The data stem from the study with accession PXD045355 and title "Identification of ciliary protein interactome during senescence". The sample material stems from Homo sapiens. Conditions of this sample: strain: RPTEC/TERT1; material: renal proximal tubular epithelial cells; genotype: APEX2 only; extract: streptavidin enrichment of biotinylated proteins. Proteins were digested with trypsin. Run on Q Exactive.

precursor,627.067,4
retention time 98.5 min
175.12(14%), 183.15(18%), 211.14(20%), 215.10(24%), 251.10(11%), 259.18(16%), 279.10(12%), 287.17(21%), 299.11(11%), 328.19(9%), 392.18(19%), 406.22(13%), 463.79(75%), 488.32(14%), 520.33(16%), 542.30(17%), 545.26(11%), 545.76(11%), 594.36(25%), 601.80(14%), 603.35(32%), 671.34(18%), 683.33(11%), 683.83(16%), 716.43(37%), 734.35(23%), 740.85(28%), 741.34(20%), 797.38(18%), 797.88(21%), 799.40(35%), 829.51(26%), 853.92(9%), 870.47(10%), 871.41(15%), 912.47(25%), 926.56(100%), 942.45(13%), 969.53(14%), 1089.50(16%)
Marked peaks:
799.40: b7
740.85: y12++
912.47: b8
734.35: y6
797.88: y13++ iso1
287.17: a3
392.18: int(LDY)
671.34: b6
797.38: y13++
542.30: b5
683.83: y11++ iso1
1089.50: y9
871.41: y7
601.80: y10++
942.45: y8
545.76: y9++ iso1
683.33: y11++
545.26: y9++
853.92: y14++
Match: KGENIEQILDYLFAHGQLC(cam)EK (almost certain)
Chemical formula: C111H173N29O35S
Monoisotopic mass: 2504.2370 Da
Intensity explained: 40%
Backbone bonds with an ion: 11 of 20
Measured neutral mass: 2504.239 Da
Residues whose order the peaks leave open: K1-I5, G16-K21
Probably mixed in: VDLPLIDSLIR (2+, m/z 627.38): y1 175.12, b2 215.10, y4 488.32, y5 603.35, y6 716.43, y7 829.51, y8 926.56